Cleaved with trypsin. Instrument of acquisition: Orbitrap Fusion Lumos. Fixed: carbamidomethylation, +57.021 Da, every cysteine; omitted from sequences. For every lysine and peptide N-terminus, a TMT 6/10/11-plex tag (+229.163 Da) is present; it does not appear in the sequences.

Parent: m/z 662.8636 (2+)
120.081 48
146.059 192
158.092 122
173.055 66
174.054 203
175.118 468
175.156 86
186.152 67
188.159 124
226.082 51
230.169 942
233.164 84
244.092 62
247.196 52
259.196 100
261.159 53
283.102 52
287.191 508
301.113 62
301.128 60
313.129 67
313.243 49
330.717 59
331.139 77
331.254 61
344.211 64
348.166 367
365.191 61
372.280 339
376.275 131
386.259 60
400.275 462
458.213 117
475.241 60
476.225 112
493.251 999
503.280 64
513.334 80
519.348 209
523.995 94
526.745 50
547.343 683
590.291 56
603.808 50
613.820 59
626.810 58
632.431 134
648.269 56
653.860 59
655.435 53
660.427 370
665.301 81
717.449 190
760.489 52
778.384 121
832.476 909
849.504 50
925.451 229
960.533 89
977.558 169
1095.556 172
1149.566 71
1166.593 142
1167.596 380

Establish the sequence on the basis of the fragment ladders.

With a charge of 2+, the precursor at m/z 662.8636 amounts to 1323.713 Da as a neutral molecule.

y series (read from the C-terminus; start 19.018, water plus a proton):
y1 175.118: +156.100 = R
y2 365.191: +190.073 = W(+3.99)
y3 493.251: +128.060 = Q
y5 665.301: +172.050 = a gap (could be D + G, in either order)
y6 778.384: +113.083 = L/I
y7 925.451: +147.067 = F
Whole peptide (MH+) minus the last y ion: 399.27 = a gap (could be A + V, or G + L/I, after taking off the terminal +229.16, in either order)

Here is the b series, read from the N-terminus and starting from a proton (1.007):
b1 287.191: +286.184 = G with the terminal +229.16
b2 400.275: +113.084 = L/I
b3 547.343: +147.068 = F
b4 660.427: +113.084 = L/I
b5 717.449: +57.022 = G
b6 832.476: +115.027 = D
b7 960.533: +128.057 = Q
Subtract the last b ion from the whole peptide (MH+, less water): 346.18 = a gap of unknown composition

The peptide GIFLGDQW(kyn)R is the match, with a theoretical mass of 1323.714 Da. Caveat: nothing in these steps tells L from I.

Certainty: 0.90
Ions assigned: 120.08 (immonium F), 158.09 (y1-NH3), 173.06 (int(GD)), 175.12 (y1), 230.17 (whole tag), 233.16 (int(IF-CO)), 244.09 (int(DQ)), 259.20 (a1), 261.16 (int(IF)), 287.19 (b1), 301.11 (int(GDQ)), 348.17 (y2-NH3), 365.19 (y2), 372.28 (a2), 400.28 (b2), 475.24 (y3-H2O), 476.23 (y3-NH3), 493.25 (y3), 519.35 (a3), 547.34 (b3), 632.43 (a4), 648.27 (y5-NH3), 653.86 (precursor-H2O^2+), 660.43 (b4), 665.30 (y5), 717.45 (b5), 778.38 (y6), 832.48 (b6), 925.45 (y7), 960.53 (b7)